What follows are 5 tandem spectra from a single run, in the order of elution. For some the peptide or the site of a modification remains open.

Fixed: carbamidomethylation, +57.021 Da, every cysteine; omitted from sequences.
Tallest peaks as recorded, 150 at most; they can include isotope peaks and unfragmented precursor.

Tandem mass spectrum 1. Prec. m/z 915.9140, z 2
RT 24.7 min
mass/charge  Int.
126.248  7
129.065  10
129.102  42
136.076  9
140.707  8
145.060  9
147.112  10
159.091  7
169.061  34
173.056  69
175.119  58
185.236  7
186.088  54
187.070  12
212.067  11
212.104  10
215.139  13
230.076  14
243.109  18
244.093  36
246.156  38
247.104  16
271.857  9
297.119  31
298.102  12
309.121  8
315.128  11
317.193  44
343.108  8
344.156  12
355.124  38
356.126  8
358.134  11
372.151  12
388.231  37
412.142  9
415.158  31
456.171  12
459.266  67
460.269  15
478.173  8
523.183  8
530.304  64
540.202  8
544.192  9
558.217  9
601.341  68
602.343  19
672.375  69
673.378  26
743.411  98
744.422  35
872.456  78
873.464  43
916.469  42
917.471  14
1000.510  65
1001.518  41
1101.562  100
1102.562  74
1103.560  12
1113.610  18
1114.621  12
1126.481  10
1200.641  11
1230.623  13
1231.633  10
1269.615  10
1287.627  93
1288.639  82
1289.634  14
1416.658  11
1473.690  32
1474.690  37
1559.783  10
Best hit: (carb)-EGQGEGETQEAAAAAAAAR
Certainty: very high, 99%
Molecular formula: C71H115N25O32 | Intensity explained: 79%
Fragment matches: 145.060 [a1], 169.061 [int GE-H2O], 173.056 [b1], 175.119 [y1], 186.088 [int GQ], 187.070 [int GE], 212.067 [b2-H2O], 230.076 [b2], 243.109 [int GQG], 244.093 [int GEG], 246.156 [y2], 297.119 [int QGE-H2O], 315.128 [int QGE], 317.193 [y3], 358.134 [b3], 372.151 [int GQGE], 388.231 [y4], 415.158 [b4], 459.266 [y5], 460.269 [y5 isotope], 530.304 [y6], 544.192 [b5], 601.341 [y7], 602.343 [y7 isotope], 672.375 [y8], 673.378 [y8 isotope], 743.411 [y9], 872.456 [y10], 873.464 [y10 isotope], 1000.510 [y11], 1001.518 [y11 isotope], 1101.562 [y12], 1102.562 [y12 isotope], 1103.560 [y12 2nd isotope], 1230.623 [y13], 1231.633 [y13 isotope], 1269.615 [y14-H2O], 1287.627 [y14], 1288.639 [y14 isotope], 1289.634 [y14 2nd isotope], 1416.658 [y15], 1473.690 [y16], 1474.690 [y16 isotope]

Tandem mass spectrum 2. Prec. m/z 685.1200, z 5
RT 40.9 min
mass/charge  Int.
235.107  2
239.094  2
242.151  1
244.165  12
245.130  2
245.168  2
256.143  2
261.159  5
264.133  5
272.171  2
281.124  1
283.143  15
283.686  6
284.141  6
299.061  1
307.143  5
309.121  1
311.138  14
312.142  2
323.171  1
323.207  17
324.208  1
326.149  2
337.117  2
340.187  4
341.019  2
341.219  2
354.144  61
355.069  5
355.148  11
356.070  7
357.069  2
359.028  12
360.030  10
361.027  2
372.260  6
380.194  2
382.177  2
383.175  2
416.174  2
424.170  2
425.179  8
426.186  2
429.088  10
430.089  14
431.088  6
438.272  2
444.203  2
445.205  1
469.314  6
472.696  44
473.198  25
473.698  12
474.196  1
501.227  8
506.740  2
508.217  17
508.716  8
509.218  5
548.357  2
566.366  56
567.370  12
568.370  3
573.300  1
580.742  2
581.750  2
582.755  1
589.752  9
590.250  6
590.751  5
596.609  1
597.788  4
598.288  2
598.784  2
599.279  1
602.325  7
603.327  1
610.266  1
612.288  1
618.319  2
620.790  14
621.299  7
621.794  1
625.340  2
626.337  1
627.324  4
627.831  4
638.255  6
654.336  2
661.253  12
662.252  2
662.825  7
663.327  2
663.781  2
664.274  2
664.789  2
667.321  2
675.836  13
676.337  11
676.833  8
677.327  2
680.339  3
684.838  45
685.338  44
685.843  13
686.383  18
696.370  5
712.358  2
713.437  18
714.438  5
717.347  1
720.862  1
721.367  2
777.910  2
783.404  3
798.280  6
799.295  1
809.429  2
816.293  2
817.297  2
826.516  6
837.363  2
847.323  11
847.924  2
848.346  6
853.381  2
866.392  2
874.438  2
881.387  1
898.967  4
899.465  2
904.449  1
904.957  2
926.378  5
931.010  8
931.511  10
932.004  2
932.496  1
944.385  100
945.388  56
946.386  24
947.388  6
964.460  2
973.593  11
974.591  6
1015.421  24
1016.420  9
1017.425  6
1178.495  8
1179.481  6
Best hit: GKNFEDVAFDEKKNVFVEFYAPWCGHCK
Certainty: high, 90%
Molecular formula: C157H221N39O44S2 | Intensity explained: 38%
Fragment matches: 272.171 [a3], 283.143 [b3-NH3], 307.143 [y2], 382.177 [int FYA], 424.170 [y6^2], 444.203 [y3], 472.696 [y7^2], 473.198 [y7^2 isotope], 473.698 [y7^2 2nd isotope], 474.196 [y7^2 3rd isotope], 501.227 [y4], 508.217 [y8^2], 508.716 [y8^2 isotope], 509.218 [y8^2 2nd isotope], 589.752 [y9^2], 590.250 [y9^2 isotope], 590.751 [y9^2 2nd isotope], 661.253 [y5], 662.252 [y5 isotope], 798.280 [int PWCGHC], 847.323 [y6], 944.385 [y7], 945.388 [y7 isotope], 946.386 [y7 2nd isotope], 947.388 [y7 3rd isotope], 1015.421 [y8], 1016.420 [y8 isotope], 1017.425 [y8 2nd isotope], 1178.495 [y9]

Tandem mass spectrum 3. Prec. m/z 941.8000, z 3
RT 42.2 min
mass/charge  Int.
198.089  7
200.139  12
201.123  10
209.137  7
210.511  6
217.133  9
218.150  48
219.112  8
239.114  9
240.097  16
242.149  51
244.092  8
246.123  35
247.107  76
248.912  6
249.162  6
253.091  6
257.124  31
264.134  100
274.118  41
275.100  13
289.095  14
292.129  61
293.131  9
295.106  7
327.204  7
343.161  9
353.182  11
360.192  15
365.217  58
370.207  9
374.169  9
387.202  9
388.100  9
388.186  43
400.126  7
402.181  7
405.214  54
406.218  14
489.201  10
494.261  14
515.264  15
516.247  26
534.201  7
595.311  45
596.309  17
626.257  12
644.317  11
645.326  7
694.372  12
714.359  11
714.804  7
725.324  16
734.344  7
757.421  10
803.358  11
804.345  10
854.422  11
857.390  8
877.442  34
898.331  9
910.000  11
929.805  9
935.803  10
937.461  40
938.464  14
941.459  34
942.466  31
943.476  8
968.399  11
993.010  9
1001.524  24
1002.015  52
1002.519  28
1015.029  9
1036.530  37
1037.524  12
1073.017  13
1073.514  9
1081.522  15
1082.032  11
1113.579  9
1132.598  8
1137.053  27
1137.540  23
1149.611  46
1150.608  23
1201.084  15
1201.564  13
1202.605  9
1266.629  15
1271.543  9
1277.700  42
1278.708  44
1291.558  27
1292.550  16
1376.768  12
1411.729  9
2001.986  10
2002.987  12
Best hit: QYLQQCPFEDHVKLVNEVTEFAK isolated at M+1
Certainty: high, 90%
Molecular formula: C127H192N32O39S | Intensity explained: 68%
Fragment matches: 200.139 [y2-H2O], 201.123 [y2-NH3], 218.150 [y2], 219.112 [int FA], 242.149 [int LQ], 244.092 [int NE], 253.091 [int DH], 257.124 [int QQ], 264.134 [a2], 274.118 [b2-H2O], 275.100 [b2-NH3], 289.095 [int QC], 292.129 [b2], 293.131 [b2 isotope], 327.204 [int LVN], 343.161 [int VNE], 365.217 [y3], 370.207 [int LQQ], 374.169 [int PFE], 387.202 [b3-H2O], 388.186 [b3-NH3], 405.214 [b3], 406.218 [b3 isotope], 494.261 [y4], 515.264 [b4-H2O], 516.247 [b4-NH3], 534.201 [int CPFE], 595.311 [y5], 596.309 [y5 isotope], 626.257 [int PFEDH], 694.372 [y6], 714.804 [b11-H2O^2], 725.324 [int PFEDHV], 757.421 [y13^2], 803.358 [b6-H2O], 804.345 [b6-NH3], 935.803 [p-NH3^3], 937.461 [y8], 938.464 [y8 isotope], 941.459 [p^3], 993.010 [y17-NH3^2], 1001.524 [y17^2], 1036.530 [y9], 1073.017 [y18-NH3^2], 1073.514 [y18-NH3^2 isotope], 1081.522 [y18^2], 1082.032 [y18^2 isotope], 1132.598 [y10-NH3], 1137.053 [y19-NH3^2], 1149.611 [y10], 1150.608 [y10 isotope], 1201.084 [y20-NH3^2], 1277.700 [y11], 1278.708 [y11 isotope], 1291.558 [b10-H2O], 1292.550 [b10-H2O isotope], 1376.768 [y12]

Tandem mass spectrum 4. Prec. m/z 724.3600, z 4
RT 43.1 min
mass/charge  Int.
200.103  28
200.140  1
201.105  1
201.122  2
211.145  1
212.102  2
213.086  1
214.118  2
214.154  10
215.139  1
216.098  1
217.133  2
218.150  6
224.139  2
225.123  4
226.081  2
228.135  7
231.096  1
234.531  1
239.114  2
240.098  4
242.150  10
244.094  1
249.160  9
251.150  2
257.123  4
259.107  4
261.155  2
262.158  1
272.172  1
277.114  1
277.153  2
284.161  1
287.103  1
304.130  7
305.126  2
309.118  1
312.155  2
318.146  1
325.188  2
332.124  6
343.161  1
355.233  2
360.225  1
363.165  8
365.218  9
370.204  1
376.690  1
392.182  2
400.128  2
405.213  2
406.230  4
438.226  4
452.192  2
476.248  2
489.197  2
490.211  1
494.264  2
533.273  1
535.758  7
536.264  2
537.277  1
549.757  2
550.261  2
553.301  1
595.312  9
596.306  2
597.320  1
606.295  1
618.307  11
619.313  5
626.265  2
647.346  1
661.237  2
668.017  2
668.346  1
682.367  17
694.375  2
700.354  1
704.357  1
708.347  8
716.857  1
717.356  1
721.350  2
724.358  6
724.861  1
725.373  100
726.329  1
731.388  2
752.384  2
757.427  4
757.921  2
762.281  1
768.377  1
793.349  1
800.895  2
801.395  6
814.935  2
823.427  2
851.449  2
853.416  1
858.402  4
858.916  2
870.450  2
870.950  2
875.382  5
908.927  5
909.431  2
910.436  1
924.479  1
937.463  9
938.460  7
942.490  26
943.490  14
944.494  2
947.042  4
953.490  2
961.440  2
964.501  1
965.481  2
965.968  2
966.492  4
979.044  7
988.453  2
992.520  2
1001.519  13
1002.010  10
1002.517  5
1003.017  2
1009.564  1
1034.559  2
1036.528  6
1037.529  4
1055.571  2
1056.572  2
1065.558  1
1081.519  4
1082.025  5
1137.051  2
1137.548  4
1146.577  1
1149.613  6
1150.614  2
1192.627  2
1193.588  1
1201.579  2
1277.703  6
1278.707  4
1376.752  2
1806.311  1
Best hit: AQYLQQCPFEDHVKLVNEVTEFAK isolated at M+1
Certainty: high, 90%
Molecular formula: C130H197N33O40S | Intensity explained: 28%
Fragment matches: 200.103 [b2], 200.140 [y2-H2O], 201.105 [b2 isotope], 201.122 [y2-NH3], 218.150 [y2], 343.161 [int VNE], 363.165 [b3], 365.218 [y3], 405.213 [int QYL], 476.248 [b4], 489.197 [int PFED], 494.264 [y4], 533.273 [int QYLQ], 595.312 [y5], 668.017 [y17^3], 668.346 [y17^3 isotope], 694.375 [y6], 721.350 [y18^3], 757.427 [y13^2], 814.935 [y14^2], 823.427 [y7], 870.450 [y15-H2O^2], 870.950 [y15-H2O^2 isotope], 875.382 [b7-NH3], 937.463 [y8], 938.460 [y8 isotope], 992.520 [y17-H2O^2], 1001.519 [y17^2], 1036.528 [y9], 1037.529 [y9 isotope], 1081.519 [y18^2], 1082.025 [y18^2 isotope], 1137.051 [y19-NH3^2], 1137.548 [y19-NH3^2 isotope], 1149.613 [y10], 1150.614 [y10 isotope], 1277.703 [y11], 1278.707 [y11 isotope], 1376.752 [y12]

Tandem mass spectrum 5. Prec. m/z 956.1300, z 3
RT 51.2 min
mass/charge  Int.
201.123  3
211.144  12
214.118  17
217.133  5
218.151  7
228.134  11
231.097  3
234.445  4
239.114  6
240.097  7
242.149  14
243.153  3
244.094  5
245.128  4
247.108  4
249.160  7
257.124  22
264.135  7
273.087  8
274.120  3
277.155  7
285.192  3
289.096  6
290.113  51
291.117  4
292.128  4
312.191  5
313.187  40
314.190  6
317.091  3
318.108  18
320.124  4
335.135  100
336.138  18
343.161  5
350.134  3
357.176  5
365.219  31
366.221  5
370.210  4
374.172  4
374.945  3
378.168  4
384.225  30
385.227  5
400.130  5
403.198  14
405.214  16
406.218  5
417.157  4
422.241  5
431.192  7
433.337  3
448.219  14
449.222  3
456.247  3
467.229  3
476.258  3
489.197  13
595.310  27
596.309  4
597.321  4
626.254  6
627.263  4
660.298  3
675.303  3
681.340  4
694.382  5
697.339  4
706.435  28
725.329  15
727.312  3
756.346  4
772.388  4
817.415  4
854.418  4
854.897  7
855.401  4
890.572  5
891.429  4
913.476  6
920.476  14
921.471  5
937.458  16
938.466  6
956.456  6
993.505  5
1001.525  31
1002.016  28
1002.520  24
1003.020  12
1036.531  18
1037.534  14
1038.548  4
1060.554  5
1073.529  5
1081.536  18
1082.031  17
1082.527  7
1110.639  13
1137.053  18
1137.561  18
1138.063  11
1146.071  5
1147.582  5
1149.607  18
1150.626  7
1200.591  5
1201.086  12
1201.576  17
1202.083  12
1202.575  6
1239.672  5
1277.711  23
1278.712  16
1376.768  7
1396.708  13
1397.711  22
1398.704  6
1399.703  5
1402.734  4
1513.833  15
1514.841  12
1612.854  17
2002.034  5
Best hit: (carb)-QYLQQ(deam)CPFEDHVKLVNEVTEFAK
Certainty: moderate, 80%
Other possibilities: (carb)-QYLQ(deam)QCPFEDHVKLVNEVTEFAK (very low, 15%)
The site of the modification is ambiguous.
Fragment matches, assuming the first: 201.123 [y2-NH3], 218.151 [y2], 318.108 [b2-NH3], 335.135 [b2], 336.138 [b2 isotope], 343.161 [int VNE], 365.219 [y3], 366.221 [y3 isotope], 374.172 [int PFE], 378.168 [int TEF], 405.214 [int YLQ], 406.218 [int YLQ isotope], 431.192 [b3-NH3], 448.219 [b3], 449.222 [b3 isotope], 456.247 [int LVNE], 476.258 [y4-H2O], 489.197 [int PFED], 595.310 [y5], 596.309 [y5 isotope], 626.254 [int PFEDH], 627.263 [int PFEDH isotope], 694.382 [y6], 725.329 [int PFEDHV], 937.458 [y8], 938.466 [y8 isotope], 1001.525 [y17^2], 1036.531 [y9], 1037.534 [y9 isotope], 1081.536 [y18^2], 1082.031 [y18^2 isotope], 1082.527 [y18^2 2nd isotope], 1137.053 [y19-H2O^2], 1137.561 [y19-H2O^2 isotope], 1138.063 [y19-H2O^2 2nd isotope], 1146.071 [y19^2], 1149.607 [y10], 1201.086 [y20-H2O^2], 1277.711 [y11], 1278.712 [y11 isotope], 1376.768 [y12], 1513.833 [y13], 1514.841 [y13 isotope], 2002.034 [y17]

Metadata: Species sampled: Homo sapiens. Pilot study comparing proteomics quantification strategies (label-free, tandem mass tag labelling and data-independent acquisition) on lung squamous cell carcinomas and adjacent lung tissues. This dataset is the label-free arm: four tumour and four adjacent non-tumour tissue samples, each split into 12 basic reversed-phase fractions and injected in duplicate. Recorded for this sample: material: lung tissue; clinical group: lung squamous cell carcinoma tumor; method: label-free LC-MS/MS, Q Exactive, basic reversed-phase fractionation; fraction: bRPLC fraction 06. The method of fragmentation was HCD.